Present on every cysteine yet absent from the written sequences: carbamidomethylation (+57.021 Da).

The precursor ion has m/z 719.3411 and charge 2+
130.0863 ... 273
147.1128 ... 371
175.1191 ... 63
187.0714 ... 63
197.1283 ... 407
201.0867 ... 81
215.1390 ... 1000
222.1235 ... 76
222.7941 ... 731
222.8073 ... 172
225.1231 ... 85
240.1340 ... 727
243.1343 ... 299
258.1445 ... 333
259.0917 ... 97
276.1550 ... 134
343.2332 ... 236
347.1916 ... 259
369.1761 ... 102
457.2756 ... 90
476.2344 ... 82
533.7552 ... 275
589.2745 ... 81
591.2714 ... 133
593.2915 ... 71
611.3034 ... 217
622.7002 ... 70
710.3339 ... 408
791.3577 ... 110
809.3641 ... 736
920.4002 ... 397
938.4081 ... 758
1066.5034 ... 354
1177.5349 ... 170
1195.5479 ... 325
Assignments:
- 215.1390: a(2)
- 938.4081: y(8)
- 809.3641: y(7)
- 710.3339: parent-H2O²⁺
- 920.4002: y(8)-H2O
- 147.1128: y(1)
- 1066.5034: y(9)
- 258.1445: y(2)-H2O
- 1195.5479: y(10)
- 243.1343: b(2)
- 533.7552: y(9)²⁺
- 130.0863: y(1)-NH3
- 347.1916: y(3)
- 611.3034: b(5)-H2O
- 1177.5349: y(10)-H2O
- 276.1550: y(2)
- 791.3577: y(7)-H2O
- 259.0917: internal-EE
- 225.1231: b(2)-H2O
- 476.2344: y(4)
- 589.2745: y(10)-H2O²⁺
- 201.0867: internal-EA
- 187.0714: internal-EG
Assignment: EIEKEGFEEAEK - 99%
Calculated monoisotopic mass: 1436.6671 Da | Precursor mass error: +0.4 ppm | Bonds covered: 8 of 11 | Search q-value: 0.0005 | Organism: Cajanus cajan

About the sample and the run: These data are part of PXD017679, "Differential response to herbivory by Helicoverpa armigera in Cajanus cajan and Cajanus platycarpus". Organism(s): Cajanus cajan. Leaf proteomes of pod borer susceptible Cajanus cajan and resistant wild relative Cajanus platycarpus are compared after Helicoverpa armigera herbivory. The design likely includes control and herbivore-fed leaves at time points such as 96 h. Experimental condition: material: leaf. Enzyme used for proteolysis: trypsin. MS/MS acquired on Q Exactive HF.